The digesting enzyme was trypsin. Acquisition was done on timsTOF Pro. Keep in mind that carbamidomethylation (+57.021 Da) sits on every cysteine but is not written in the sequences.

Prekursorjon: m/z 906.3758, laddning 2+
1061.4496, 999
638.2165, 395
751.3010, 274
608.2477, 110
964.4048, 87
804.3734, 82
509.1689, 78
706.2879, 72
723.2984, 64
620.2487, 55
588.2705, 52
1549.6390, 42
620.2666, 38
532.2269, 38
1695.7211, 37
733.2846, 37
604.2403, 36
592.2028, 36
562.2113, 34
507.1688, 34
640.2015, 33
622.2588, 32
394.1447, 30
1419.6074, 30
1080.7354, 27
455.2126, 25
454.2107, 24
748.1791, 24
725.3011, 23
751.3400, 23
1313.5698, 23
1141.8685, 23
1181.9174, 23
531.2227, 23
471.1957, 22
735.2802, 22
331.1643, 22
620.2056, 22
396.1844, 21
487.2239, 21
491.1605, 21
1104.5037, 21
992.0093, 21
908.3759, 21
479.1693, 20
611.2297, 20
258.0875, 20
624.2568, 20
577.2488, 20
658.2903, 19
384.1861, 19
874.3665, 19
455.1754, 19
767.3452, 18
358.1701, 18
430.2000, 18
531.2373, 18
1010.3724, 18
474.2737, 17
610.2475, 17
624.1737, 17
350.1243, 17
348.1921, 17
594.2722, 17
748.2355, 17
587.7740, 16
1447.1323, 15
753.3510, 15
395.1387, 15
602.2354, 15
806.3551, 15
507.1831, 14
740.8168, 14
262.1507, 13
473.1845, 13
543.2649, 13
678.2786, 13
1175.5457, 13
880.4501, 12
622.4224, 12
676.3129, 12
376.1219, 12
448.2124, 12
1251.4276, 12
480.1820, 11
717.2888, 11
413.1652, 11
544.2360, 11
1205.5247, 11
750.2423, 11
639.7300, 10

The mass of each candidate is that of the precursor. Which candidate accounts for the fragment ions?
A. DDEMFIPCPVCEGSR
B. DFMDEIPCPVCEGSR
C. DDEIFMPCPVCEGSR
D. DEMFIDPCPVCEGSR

Candidate B, DFMDEIPCPVCEGSR.

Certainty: 99%
Identified fragments: 262.1507 -> y2, 394.1447 -> b3, 430.2000 -> y4-H2O, 448.2124 -> y4, 454.2107 -> internal PCPV, 455.2126 -> internal DEIP, 491.1605 -> b4-H2O, 509.1689 -> b4, 531.2227 -> y9++, 587.7740 -> y10++, 608.2477 -> y5, 620.2056 -> b5-H2O, 638.2165 -> b5, 733.2846 -> b6-H2O, 751.3010 -> b6, 804.3734 -> y7, 964.4048 -> y8, 1061.4496 -> y9, 1549.6390 -> y13